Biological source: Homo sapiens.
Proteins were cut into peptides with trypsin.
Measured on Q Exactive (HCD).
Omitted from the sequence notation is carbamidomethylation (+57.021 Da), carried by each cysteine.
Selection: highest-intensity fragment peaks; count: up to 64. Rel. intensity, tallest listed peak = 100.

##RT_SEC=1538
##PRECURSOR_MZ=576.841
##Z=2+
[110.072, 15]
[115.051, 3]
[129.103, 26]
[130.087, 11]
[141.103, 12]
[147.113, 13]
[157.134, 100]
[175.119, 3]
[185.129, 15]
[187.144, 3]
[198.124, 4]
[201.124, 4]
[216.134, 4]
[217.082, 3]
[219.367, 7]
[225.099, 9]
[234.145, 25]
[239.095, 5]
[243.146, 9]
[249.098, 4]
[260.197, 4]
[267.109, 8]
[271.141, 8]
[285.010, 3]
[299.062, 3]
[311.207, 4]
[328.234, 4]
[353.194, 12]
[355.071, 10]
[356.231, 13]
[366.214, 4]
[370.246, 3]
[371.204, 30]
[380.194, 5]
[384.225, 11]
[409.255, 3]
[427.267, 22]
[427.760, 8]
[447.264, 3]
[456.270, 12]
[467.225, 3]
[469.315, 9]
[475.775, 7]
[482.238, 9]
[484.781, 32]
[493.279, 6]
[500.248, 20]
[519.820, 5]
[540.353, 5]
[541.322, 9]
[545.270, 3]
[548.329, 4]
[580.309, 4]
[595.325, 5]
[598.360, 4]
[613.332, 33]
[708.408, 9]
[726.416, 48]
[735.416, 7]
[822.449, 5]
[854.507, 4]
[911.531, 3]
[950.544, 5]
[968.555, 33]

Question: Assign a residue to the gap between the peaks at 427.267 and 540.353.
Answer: Observed 113.086, residue mass 113.084, matched to leucine or isoleucine (L/I).

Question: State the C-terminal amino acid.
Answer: K = lysine.

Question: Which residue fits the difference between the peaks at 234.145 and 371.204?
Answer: A gap of 137.059 fits histidine (H), residue mass 137.059.

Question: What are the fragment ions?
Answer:
147.113  y1 +K
234.145  y2 +S
371.204  y3 +H
500.248  y4 +E
613.332  y5 +L
726.416  y6 +L
968.555  y7 +K(+114.04)
484.781  y7^2
541.322  y8^2 +I
185.129  b2 +AI
427.267  b3 +K(+114.04)
540.353  b4 +L
129.103  y1-18
130.087  y1-17
216.134  y2-18
353.194  y3-18
482.238  y4-18
595.325  y5-18
708.408  y6-18
950.544  y7-18
475.775  y7-18^2
409.255  b3-18
157.134  a2
225.099  int(HS)
249.098  int(EH-18)
267.109  int(EH)
328.234  int(IK(+114.04)-28)
356.231  int(IK(+114.04))
380.194  int(LEH)
467.225  int(LEHS)
469.315  int(IK(+114.04)L)
493.279  int(LLEH)
598.360  int(K(+114.04)LLE)
110.072  imm. H

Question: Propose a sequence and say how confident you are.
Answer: AIK(+114.04)LLEHSK (almost certain, 99%)

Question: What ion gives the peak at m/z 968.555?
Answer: m/z 968.555, ion y7, the last 7 residues (KLLEHSK), charge 1+.